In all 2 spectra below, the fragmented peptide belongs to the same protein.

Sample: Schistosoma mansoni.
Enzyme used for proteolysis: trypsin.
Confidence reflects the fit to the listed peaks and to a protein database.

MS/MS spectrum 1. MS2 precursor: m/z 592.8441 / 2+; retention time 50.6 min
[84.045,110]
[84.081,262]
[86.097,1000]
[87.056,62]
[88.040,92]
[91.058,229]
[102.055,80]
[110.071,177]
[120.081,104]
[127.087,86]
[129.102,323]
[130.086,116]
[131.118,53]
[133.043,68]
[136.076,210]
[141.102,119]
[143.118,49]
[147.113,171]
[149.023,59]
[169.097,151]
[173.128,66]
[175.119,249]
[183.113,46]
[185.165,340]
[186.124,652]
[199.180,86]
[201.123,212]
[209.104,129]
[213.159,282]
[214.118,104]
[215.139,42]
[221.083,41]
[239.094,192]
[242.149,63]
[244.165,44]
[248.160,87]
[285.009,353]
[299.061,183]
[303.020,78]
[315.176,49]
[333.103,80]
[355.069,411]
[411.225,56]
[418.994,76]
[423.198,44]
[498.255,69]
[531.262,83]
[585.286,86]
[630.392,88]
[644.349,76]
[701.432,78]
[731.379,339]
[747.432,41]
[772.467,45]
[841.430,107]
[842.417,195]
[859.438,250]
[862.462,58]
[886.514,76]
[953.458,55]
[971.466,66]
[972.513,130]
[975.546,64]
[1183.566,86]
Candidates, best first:
1. VLIQSLNNQR (90%)
Marked peaks:
| m/z | ion |
|---|---|
| 84.045 | imm(Q-NH3) |
| 86.097 | imm(L/I) |
| 87.056 | imm(N) |
| 175.119 | y1 |
| 185.165 | a2 |
| 213.159 | b2 |
| 531.262 | y4 |
| 644.349 | y5 |
| 731.379 | y6 |
| 841.430 | y7-H2O |
| 842.417 | y7-NH3 |
| 859.438 | y7 |
| 972.513 | y8 |
Another precursor seems to contribute: NVEGSLSSYTK (2+, m/z 592.79): y1 147.113, b2 214.118, y2 248.160, y3 411.225, y4 498.255, y5 585.286, y9 971.466

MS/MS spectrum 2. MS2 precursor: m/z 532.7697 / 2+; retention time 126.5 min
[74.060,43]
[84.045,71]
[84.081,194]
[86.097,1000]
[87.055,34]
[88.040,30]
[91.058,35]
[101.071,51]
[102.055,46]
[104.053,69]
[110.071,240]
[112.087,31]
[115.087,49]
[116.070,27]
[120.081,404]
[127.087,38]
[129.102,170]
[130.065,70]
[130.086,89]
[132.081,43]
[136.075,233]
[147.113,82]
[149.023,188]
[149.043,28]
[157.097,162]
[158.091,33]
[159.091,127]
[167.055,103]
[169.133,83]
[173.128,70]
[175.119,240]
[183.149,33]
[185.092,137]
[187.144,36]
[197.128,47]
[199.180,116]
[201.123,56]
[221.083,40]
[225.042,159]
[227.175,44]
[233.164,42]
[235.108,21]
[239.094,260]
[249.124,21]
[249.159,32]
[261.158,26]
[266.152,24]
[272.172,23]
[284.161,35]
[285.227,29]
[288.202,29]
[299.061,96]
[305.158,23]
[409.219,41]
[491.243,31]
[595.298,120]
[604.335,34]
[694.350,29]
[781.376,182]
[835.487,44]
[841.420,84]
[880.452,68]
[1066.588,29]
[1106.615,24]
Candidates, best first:
1. SPVWWSFR (99%)
Marked peaks:
| m/z | ion |
|---|---|
| 112.087 | imm(R-NH3) |
| 120.081 | imm(F) |
| 157.097 | a2 |
| 158.091 | y1-NH3 |
| 159.091 | imm(W) |
| 175.119 | y1 |
| 185.092 | b2 |
| 266.152 | b3-H2O |
| 284.161 | b3 |
| 305.158 | y2-NH3 |
| 409.219 | y3 |
| 595.298 | y4 |
| 781.376 | y5 |
| 880.452 | y6 |

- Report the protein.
  Fascin, putative (C4QKQ7).

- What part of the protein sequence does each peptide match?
  SPVWWSFR (127-134), VLIQSLNNQR (576-585).

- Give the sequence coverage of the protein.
  18 of its 618 residues (3%).